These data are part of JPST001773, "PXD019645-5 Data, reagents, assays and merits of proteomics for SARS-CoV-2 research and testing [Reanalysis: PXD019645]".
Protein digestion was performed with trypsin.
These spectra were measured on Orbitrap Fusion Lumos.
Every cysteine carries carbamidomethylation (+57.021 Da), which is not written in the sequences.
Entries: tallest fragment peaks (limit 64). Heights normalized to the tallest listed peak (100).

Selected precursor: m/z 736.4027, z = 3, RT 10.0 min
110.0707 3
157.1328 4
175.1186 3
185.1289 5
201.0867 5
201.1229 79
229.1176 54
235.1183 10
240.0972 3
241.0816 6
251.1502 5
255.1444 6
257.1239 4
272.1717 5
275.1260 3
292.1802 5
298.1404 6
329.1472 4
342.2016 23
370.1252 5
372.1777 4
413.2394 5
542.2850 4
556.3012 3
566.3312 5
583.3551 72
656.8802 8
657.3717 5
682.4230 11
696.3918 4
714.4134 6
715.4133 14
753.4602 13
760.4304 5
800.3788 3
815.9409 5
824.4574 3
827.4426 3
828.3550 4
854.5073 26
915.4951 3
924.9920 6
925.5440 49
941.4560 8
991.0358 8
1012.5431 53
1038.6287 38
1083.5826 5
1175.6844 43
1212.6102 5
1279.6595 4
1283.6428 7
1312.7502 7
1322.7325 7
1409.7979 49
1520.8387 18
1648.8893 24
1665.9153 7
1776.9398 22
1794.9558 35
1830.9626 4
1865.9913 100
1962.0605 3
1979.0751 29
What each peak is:
175.12  y_1 +R
272.17  y_2 +P
583.36  y_5 +PLT
292.18  y_5^2
682.42  y_6 +V
753.46  y_7 +A
854.51  y_8 +T
925.54  y_9 +A
1038.63  y_10 +L
1175.68  y_11 +H
1312.75  y_12 +H
656.88  y_12^2
1409.80  y_13 +P
1665.92  y_15 +QQ
1794.96  y_16 +E
1865.99  y_17 +A
1979.08  y_18 +L
229.12  b_2 +DL
342.20  b_3 +L
413.24  b_4 +A
542.29  b_5 +E
255.14  y_2-17
566.33  y_5-17
696.39  y_13-18^2
1520.84  y_14-17
760.43  y_14-18^2
1648.89  y_15-17
824.46  y_15-18^2
1776.94  y_16-18
924.99  y_17-17^2
1962.06  y_18-17
201.12  a_2
157.13  int LA-28
185.13  int LA
201.09  int AE
235.12  int PH
251.15  int HL
257.12  int QQ
275.13  int HH
329.15  int AEQ
372.18  int PHH
556.30  int PHHLA
110.07  H immonium
Plausible peptides:
1) DLLAEQQPHHLATAVPLTPR 99%
Matched intensity: 83%
Measured neutral mass: 2206.186 Da
Order not fixed by the main ion series: D1-L2, P16-T18